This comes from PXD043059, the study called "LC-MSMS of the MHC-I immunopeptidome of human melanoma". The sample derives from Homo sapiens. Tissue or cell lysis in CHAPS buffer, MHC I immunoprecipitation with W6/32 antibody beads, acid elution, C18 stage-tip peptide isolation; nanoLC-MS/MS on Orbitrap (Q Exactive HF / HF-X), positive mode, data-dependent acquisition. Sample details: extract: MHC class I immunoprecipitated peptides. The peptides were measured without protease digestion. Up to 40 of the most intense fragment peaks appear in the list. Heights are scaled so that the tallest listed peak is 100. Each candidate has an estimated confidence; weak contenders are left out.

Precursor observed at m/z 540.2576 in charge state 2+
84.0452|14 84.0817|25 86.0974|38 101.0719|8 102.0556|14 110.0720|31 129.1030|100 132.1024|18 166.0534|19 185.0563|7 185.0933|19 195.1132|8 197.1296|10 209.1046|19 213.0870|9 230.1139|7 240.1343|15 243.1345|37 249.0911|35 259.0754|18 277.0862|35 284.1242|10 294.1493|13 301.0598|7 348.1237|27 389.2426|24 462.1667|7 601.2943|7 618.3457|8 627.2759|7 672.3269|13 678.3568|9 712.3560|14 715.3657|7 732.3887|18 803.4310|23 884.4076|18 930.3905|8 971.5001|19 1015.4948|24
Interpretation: M(ox)EANTQKEI - 0.99
Modifications: oxidation on M1; Error: +3.9 ppm; Share of listed intensity explained: 52%; Cleavages seen: 5 of 8; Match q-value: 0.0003; Taxon: Homo sapiens
Ions assigned: 84.0452 imm E-H2O, 84.0817 imm K-NH3, 86.0974 imm L/I, 101.0719 imm Q, 102.0556 imm E, 132.1024 y1, 213.0870 b2-CH4SO, 230.1139 internal TQ, 243.1345 y2-H2O, 249.0911 a2, 259.0754 b2-H2O, 277.0862 b2, 284.1242 b3-CH4SO, 348.1237 b3, 389.2426 y3, 462.1667 b4, 618.3457 y5, 627.2759 b6-CH4SO, 715.3657 y6-NH3, 732.3887 y6, 803.4310 y7